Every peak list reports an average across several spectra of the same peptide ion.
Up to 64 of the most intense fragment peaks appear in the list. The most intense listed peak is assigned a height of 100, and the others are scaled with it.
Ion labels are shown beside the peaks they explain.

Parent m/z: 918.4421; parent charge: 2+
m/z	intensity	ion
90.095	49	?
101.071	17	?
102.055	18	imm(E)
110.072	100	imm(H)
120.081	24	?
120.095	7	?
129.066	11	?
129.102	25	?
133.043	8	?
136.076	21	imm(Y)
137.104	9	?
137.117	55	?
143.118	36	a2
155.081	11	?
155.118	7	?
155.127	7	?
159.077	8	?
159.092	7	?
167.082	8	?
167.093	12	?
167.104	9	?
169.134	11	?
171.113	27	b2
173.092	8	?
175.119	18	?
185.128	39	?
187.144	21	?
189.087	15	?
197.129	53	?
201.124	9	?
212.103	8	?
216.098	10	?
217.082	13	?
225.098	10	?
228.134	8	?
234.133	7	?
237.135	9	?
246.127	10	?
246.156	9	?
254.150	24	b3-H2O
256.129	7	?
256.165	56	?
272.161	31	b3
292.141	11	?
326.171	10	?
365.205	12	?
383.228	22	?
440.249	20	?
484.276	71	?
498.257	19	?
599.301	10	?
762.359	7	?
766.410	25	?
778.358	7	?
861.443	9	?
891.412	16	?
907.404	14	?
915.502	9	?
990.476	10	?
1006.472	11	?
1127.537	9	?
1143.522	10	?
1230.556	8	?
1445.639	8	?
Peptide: GITINTSHVEY[Oxidation]DTPTR[Oxidation] (prob. 60%) / something else (prob. 40%)

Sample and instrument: Material from Escherichia coli was analysed. The fragmentation method was HCD.